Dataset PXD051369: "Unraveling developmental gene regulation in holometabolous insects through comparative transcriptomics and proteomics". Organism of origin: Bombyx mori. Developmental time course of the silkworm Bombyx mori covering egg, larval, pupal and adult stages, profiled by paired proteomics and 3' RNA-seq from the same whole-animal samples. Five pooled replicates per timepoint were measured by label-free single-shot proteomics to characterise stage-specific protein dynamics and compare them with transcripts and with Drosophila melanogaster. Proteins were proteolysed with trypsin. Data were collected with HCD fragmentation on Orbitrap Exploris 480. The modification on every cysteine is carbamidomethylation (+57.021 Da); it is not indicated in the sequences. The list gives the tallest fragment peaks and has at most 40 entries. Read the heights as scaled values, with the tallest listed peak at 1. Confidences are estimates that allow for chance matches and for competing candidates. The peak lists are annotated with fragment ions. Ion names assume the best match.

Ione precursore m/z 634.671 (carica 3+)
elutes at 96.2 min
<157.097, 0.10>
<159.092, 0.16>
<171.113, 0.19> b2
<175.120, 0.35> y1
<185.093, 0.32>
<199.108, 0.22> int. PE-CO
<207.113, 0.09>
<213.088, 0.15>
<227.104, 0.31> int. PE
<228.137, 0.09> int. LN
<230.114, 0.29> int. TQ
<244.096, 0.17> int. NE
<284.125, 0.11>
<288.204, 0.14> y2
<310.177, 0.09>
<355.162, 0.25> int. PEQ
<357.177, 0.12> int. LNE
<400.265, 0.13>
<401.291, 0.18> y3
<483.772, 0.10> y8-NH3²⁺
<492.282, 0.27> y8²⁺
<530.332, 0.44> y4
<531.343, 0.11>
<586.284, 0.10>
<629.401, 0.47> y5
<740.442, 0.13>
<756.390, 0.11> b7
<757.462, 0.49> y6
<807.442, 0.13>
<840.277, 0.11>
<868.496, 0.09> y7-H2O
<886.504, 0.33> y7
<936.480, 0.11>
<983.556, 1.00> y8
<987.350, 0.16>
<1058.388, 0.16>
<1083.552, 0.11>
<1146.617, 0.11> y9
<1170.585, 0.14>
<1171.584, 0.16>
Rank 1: GITQLNEYPEQVELLR, almost certain
Mods: none
Formula: C84H136N22O28
Monoisotopic mass: 1900.9894 Da
Bonds covered: 10 of 15
Protein: EndoU domain-containing protein (101740108, A0A8R2APU2)
Residues: 191-206
Observed mass: 1900.991 Da
Stretches of unproven order: G1-I2, T3-E7